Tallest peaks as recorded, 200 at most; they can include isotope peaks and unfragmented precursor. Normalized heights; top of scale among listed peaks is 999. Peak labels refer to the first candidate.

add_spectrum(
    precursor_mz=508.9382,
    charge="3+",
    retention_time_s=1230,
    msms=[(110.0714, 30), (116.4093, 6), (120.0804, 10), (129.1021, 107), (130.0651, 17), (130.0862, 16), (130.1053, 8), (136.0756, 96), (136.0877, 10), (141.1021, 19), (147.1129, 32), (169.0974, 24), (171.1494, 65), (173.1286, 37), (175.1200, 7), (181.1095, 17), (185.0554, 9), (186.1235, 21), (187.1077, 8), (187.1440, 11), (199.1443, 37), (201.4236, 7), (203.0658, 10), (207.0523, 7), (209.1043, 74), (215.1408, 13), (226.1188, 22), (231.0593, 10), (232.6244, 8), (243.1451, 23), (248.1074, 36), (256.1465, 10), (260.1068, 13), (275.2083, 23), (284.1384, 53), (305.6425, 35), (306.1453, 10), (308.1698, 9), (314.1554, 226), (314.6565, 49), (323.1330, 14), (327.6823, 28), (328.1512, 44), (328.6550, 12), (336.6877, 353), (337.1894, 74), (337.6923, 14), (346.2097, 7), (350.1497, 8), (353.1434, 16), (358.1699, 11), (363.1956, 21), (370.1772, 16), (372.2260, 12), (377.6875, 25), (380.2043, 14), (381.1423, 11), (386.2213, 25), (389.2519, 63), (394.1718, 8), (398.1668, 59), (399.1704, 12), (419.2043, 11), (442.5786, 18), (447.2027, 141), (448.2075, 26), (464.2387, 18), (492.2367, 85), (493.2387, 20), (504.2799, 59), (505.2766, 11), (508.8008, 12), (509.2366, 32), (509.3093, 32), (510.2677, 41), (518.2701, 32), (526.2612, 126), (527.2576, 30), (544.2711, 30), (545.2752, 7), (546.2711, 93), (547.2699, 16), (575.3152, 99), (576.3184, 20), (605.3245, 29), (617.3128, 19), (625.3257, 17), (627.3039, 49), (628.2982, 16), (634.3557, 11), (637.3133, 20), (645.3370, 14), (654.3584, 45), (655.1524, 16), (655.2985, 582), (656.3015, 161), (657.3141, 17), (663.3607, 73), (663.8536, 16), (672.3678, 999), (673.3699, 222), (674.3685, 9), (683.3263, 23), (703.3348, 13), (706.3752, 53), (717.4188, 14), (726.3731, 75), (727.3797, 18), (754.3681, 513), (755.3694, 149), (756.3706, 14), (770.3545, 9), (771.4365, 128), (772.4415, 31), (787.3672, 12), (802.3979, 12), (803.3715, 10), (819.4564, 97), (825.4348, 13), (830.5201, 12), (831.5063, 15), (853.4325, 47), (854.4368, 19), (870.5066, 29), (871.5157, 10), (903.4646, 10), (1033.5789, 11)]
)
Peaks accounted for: 147.11 -> y1 +K, 275.21 -> y2 +K, 389.25 -> y3 +N, 504.28 -> y4 +D, 575.32 -> y5 +A, 672.37 -> y6 +P, 336.69 -> y6++, 771.44 -> y7 +V, 386.22 -> y7++, 870.51 -> y8 +V, 1033.58 -> y9 +Y, 209.10 -> b2 +HA, 492.24 -> b4 +PW, 655.30 -> b5 +Y, 328.15 -> b5++, 754.37 -> b6 +V, 377.69 -> b6++, 853.43 -> b7 +V, 129.10 -> y1-H2O, 130.09 -> y1-NH3, 372.23 -> y3-NH3, 654.36 -> y6-H2O, 327.68 -> y6-H2O++, 181.11 -> a2, 464.24 -> a4, 627.30 -> a5, 726.37 -> a6, 141.10 -> int AP-CO, 169.10 -> int AP, 171.15 -> int VV-CO, 199.14 -> int VV, 243.15 -> int NK, 256.15 -> int PW-CO, 284.14 -> int PW, 350.15 -> int WY, 358.17 -> int DNK, 398.17 -> int PADN, 447.20 -> int PWY, 526.26 -> int PADNK, 546.27 -> int PWYV, 645.34 -> int PWYVV, 110.07 -> imm H, 136.08 -> imm Y, 130.11 -> y1-H2O isotope, 328.66 -> b5++ isotope, 337.19 -> y6++ isotope, 337.69 -> y6++ 2nd isotope, 399.17 -> int PADN isotope, 448.21 -> int PWY isotope, 493.24 -> b4 isotope, 547.27 -> int PWYV isotope, 576.32 -> y5 isotope, 656.30 -> b5 isotope, 673.37 -> y6 isotope, 674.37 -> y6 2nd isotope, 727.38 -> a6 isotope, 755.37 -> b6 isotope, 756.37 -> b6 2nd isotope, 772.44 -> y7 isotope, 854.44 -> b7 isotope, 871.52 -> y8 isotope
Candidates:
  HAPWYVVPADNKK (prob. 0.99)
Modified residues: none
Molecular formula: C72H105N19O18
Intensity explained: 78%
Backbone bonds with an ion: 10 of 12
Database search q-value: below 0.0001
Source protein: Polyphosphate:nucleotide phosphotransferase, PPK2 family (Celly_0138, F0RG13)
Protein's organism: Cellulophaga lytica

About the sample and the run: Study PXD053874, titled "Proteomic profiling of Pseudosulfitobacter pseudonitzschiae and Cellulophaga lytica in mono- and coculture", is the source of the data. The study's record names Cellulophaga lytica and Pseudosulfitobacter pseudonitzschiae. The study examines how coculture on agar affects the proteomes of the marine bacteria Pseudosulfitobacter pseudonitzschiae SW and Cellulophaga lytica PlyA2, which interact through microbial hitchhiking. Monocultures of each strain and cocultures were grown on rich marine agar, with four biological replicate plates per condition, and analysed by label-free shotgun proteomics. Sample conditions: material: cells from agar colonies; medium: RMAR agar (1.2% agar). Proteolysis was carried out with trypsin. The spectra come from Orbitrap Exploris 480, and fragmentation was by HCD.